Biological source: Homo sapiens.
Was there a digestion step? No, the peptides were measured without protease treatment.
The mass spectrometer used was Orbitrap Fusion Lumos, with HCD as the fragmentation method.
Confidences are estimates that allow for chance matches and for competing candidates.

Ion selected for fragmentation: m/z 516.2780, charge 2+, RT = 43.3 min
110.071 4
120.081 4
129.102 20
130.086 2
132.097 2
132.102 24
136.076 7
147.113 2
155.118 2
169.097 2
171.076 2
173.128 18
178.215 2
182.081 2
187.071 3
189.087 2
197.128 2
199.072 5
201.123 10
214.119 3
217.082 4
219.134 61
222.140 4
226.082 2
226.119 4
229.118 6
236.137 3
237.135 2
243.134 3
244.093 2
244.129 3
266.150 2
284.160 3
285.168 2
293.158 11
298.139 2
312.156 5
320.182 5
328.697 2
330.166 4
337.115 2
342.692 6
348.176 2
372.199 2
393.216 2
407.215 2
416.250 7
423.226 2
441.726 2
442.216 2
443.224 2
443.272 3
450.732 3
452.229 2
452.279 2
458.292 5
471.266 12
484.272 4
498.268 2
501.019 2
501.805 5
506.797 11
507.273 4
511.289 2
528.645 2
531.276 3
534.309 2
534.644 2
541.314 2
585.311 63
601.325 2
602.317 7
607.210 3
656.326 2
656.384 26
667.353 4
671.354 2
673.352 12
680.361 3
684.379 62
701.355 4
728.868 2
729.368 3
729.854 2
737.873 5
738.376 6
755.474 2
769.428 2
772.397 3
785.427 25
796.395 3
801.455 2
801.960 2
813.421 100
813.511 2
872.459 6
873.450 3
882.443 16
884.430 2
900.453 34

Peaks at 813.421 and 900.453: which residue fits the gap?
The residue matching the gap of 87.032 is serine (S), residue mass 87.032.

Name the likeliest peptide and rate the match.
{"RQSVNVESI": 0.99}

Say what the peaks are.
132.102  y1
219.134  y2
348.176  y3
285.168  b2
372.199  b3
471.266  b4
236.137  b4++
585.311  b5
293.158  b5++
684.379  b6
342.692  b6++
813.421  b7
407.215  b7++
900.453  b8
450.732  b8++
201.123  y2-H2O
330.166  y3-H2O
667.353  b6-NH3
796.395  b7-NH3
882.443  b8-H2O
441.726  b8-H2O++
442.216  b8-NH3++
443.272  a4
656.384  a6
785.427  a7
872.459  a8
507.273  prec-H2O++
189.087  int ES-CO
199.072  int ES-H2O
214.119  int VN
217.082  int ES
229.118  int VE

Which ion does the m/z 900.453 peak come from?
For m/z 900.453, the assignment is b8: the first 8 residues (RQSVNVES), charge 1+.

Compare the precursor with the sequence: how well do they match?
m/z calculated: 516.2776. Resulting error: +0.7 ppm.